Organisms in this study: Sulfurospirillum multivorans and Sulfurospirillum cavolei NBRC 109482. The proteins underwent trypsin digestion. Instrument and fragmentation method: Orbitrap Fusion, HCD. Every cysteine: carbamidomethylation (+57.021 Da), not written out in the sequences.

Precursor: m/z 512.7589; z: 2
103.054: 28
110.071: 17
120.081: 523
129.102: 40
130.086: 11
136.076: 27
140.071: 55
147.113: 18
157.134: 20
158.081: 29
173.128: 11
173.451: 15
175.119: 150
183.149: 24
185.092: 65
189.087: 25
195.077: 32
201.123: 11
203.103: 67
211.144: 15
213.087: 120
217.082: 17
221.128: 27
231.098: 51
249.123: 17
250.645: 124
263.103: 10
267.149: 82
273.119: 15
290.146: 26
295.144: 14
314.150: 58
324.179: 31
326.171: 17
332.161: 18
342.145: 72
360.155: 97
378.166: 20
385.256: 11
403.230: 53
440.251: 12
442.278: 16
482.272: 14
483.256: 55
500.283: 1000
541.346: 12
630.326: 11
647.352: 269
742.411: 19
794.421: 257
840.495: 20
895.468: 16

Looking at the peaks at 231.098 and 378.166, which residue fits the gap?
The distance between the peaks is 147.068, which fits the residue mass of phenylalanine (F), 147.068.

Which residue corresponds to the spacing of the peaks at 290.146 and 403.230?
Observed difference: 113.084. Matching residue: leucine or isoleucine (L/I). Residue mass: 113.084.

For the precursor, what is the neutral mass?
The neutral mass is 1023.503 Da, from (m/z − 1.00728) × 2.

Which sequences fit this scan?
ETFFPLDR, probability 0.99

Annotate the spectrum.
120.081	imm. F
175.119	y1
183.149	int. PL-CO
203.103	a2
211.144	int. PL
213.087	b2-H2O
221.128	int. TF-CO
231.098	b2
249.123	int. TF
250.645	y4(2+)
267.149	int. FF-CO
273.119	y2-NH3
290.146	y2
295.144	int. FF
324.179	y5(2+)
326.171	int. PLD
360.155	b3-H2O
378.166	b3
403.230	y3
482.272	y4-H2O
483.256	y4-NH3
500.283	y4
630.326	y5-NH3
647.352	y5
794.421	y6
895.468	y7